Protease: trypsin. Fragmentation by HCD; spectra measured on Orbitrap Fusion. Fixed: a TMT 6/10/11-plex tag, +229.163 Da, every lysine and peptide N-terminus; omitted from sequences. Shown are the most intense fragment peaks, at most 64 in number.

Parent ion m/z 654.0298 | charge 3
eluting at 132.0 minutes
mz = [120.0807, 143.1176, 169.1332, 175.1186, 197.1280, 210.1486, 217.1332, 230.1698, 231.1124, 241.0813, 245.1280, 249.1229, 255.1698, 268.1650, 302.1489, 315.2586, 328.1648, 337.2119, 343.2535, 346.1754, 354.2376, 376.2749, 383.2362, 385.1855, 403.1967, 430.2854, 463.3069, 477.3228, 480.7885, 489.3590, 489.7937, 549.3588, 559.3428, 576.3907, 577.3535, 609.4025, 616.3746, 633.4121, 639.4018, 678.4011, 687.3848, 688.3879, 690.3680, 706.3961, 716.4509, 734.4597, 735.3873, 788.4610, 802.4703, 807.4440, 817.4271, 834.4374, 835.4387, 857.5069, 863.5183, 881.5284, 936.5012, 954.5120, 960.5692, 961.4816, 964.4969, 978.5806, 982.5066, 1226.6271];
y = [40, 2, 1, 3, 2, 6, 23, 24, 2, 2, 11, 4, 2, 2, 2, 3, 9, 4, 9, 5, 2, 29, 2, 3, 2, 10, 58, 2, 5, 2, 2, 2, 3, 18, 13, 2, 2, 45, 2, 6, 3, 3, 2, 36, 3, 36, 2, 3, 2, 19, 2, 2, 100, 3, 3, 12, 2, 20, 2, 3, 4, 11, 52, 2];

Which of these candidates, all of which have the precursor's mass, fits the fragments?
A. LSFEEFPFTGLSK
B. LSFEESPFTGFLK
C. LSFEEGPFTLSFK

A, namely LSFEEFPFTGLSK.

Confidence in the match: firm, 99%
Assigned peaks:
mz,ion
835.4387,b5
463.3069,y2
982.5066,b6
633.4121,y4
120.0807,Imm-F
734.4597,y5
706.3961,b4
376.2749,y1
230.1698,whole tag
217.1332,internal FP-CO
954.5120,a6
807.4440,a5
576.3907,y3
577.3535,b3
881.5284,y6
245.1280,internal FP
978.5806,y7
430.2854,b2
343.2535,b1
328.1648,internal PFT-H2O
678.4011,a4
346.1754,internal PFT
480.7885,y7-H2O++
964.4969,b6-H2O
249.1229,internal FT
716.4509,y5-H2O
315.2586,a1
688.3879,b4-H2O
863.5183,y6-H2O
559.3428,b3-H2O
817.4271,b5-H2O
549.3588,a3
960.5692,y7-H2O
1226.6271,b8
403.1967,internal PFTG
489.7937,y7++
231.1124,internal FT-H2O